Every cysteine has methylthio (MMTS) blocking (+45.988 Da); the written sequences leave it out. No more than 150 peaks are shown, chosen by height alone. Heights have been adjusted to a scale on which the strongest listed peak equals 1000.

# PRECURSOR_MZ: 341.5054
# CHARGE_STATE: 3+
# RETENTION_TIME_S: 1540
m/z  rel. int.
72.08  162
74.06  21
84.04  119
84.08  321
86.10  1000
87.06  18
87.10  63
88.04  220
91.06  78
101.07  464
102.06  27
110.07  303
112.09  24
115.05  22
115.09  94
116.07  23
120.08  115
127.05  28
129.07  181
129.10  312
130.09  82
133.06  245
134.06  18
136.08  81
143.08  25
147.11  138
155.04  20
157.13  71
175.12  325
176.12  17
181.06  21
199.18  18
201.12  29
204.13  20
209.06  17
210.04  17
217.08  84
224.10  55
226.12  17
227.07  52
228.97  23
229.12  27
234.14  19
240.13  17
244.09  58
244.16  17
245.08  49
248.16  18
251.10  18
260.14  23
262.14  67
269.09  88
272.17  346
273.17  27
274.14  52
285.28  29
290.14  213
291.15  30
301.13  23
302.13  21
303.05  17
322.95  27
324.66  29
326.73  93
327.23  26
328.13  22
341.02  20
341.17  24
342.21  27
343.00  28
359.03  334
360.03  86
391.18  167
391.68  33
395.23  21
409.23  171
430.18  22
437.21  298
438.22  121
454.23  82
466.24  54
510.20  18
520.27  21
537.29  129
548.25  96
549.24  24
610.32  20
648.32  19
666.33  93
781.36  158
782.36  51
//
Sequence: GAIDEQHPR (99%)
Chemical formula: C42H67N15O15; Calculated monoisotopic mass: 1021.4941 Da; Precursor error: +0.3 ppm; Share of listed intensity explained: 50%; Organism: Saccharomyces cerevisiae; Precursor neutral mass: 1021.494 Da
Annotated peaks:
immonium E-H2O	84.04
immonium L/I	86.10
immonium L/I isotope	87.10
immonium D	88.04
a2	101.07
immonium E	102.06
immonium H	110.07
immonium R-NH3	112.09
b2	129.07
y1	175.12
y1 isotope	176.12
internal ID-CO	201.12
internal DE-CO	217.08
internal DE-H2O	227.07
internal ID	229.12
internal DE	245.08
y2	272.17
y2 isotope	273.17
y5-H2O++	324.66
y6++	391.18
y6++ isotope	391.68
y3	409.23
internal DEQH	510.20
y4-NH3	520.27
y4	537.29
y5-H2O	648.32
y5	666.33
y6	781.36
y6 isotope	782.36

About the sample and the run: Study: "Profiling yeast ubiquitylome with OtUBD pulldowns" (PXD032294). The analysed material came from Saccharomyces cerevisiae. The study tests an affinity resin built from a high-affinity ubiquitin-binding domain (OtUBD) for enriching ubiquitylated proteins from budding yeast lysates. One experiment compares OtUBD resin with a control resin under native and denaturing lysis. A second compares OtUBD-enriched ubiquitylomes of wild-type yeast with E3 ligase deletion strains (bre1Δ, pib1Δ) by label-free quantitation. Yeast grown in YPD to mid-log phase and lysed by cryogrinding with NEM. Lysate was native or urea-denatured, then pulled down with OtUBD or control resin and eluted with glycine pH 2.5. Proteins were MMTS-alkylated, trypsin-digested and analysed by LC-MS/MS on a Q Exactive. The sample: material: whole cell lysate, affinity pulldown eluate; medium: YPD; time: mid-exponential phase. Protein cleavage by trypsin. Measurements were performed with Q Exactive as the instrument.